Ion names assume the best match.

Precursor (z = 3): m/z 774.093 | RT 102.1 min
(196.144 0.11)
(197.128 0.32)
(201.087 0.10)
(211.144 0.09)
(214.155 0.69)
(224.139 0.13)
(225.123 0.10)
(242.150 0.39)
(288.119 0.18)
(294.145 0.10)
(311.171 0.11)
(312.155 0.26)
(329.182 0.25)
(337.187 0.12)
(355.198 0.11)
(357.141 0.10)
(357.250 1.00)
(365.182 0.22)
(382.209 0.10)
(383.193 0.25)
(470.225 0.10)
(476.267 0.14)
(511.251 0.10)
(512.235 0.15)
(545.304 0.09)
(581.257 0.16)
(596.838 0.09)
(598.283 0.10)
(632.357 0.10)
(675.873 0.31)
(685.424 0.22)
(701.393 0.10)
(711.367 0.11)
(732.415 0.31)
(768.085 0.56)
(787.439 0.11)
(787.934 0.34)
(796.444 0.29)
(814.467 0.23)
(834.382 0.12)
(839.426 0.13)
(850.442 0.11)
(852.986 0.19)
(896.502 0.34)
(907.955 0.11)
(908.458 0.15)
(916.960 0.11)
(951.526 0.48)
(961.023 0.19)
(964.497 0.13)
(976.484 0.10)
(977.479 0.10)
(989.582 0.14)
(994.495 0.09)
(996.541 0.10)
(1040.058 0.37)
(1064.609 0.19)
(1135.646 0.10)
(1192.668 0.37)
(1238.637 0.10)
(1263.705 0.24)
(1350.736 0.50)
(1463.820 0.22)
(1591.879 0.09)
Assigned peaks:
* 357.250 = y3 +PLK
* 685.424 = y7
* 814.467 = y8 +E
* 951.526 = y9 +H
* 476.267 = y9^2
* 1064.609 = y10 +I
* 1135.646 = y11 +A
* 1192.668 = y12 +G
* 596.838 = y12^2
* 1263.705 = y13 +A
* 632.357 = y13^2
* 1350.736 = y14 +S
* 675.873 = y14^2
* 1463.820 = y15 +L
* 732.415 = y15^2
* 1591.879 = y16 +Q
* 796.444 = y16^2
* 852.986 = y17^2 +I
* 896.502 = y18^2 +S
* 961.023 = y19^2 +E
* 996.541 = y20^2 +A
* 1040.058 = y21^2 +S
* 242.150 = b2 +QL
* 329.182 = b3 +S
* 787.439 = y16-18^2
* 787.934 = y16-17^2
* 224.139 = b2-18
* 225.123 = b2-17
* 311.171 = b3-18
* 312.155 = b3-17
* 382.209 = b4-18
* 383.193 = b4-17
* 511.251 = b5-18
* 512.235 = b5-17
* 598.283 = b6-18
* 711.367 = b7-18
* 839.426 = b8-18
* 1238.637 = b13-18
* 916.960 = b19-18^2
* 214.155 = a2
* 768.085 = prec-18^3
* 201.087 = int AE
* 211.144 = int IP
* 288.119 = int SAE
Peptide candidates:
1. QLSAESIQLSAGAIHEGASIPLK (prob. 99%)
Modifications: none
Elemental formula: C101H170N28O34
Calculated mass: 2319.2434 Da
Explained intensity: 80%
Order taken from the database: Q1-L2, G17-I20, P21-K23
Apparently also in the isolation window: MPSAVGYQPTLAEEM(+15.99)GVLQER [z=3] - y4 545.304, y6 701.393, b8 834.382, y8 977.479

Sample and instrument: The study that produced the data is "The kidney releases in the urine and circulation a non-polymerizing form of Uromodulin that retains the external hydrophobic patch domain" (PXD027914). Conditions of this sample: organism: Homo sapiens; method: Orbitrap Fusion Lumos, trypsin digest, EThcD. The protease here was trypsin. Fragmentation method: HCD.